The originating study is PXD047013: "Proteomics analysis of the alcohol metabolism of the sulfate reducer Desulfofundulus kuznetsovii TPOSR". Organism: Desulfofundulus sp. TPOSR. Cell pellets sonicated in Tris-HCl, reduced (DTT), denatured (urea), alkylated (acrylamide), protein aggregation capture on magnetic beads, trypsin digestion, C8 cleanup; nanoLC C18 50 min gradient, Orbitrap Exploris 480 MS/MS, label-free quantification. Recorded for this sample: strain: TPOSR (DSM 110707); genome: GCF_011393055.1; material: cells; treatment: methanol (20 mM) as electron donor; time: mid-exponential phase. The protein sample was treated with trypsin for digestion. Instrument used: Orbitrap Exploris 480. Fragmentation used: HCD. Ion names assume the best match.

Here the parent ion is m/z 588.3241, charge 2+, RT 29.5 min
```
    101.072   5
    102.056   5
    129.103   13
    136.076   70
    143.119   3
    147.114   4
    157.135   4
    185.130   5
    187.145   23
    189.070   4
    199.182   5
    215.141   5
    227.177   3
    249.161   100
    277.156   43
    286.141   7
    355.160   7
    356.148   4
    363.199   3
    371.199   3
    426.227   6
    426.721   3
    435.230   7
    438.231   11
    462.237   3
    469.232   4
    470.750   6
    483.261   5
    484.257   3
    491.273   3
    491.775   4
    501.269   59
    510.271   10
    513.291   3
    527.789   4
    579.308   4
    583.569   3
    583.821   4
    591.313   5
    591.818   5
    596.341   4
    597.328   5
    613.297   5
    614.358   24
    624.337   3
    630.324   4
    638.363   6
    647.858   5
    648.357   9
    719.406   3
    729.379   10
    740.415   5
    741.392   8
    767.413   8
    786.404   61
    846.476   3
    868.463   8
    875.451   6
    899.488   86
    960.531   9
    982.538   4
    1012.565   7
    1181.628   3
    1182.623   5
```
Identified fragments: 147.114 y1 +K; 501.269 y5; 614.358 y6 +L; 729.379 y7 +D; 786.404 y8 +G; 899.488 y9 +L; 1012.565 y10 +L; 277.156 b2 +YL; 129.103 y1-H2O; 483.261 y5-H2O; 596.341 y6-H2O; 597.328 y6-NH3; 249.161 a2; 199.182 internal-LL-CO; 227.177 internal-LL; 286.141 internal-LGD; 355.160 internal-PGAE; 102.056 imm E; 136.076 imm Y
Likeliest peptide: YLLGDLPGAEK (firm)
Mods: none | Monoisotopic mass: 1174.6234 Da | Precursor error: +8.7 ppm | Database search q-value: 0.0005 | Protein: Tetratricopeptide repeat-containing protein (SAMN02745219_01555, A0A1M6FUH9) | Order taken from the database: P7-E10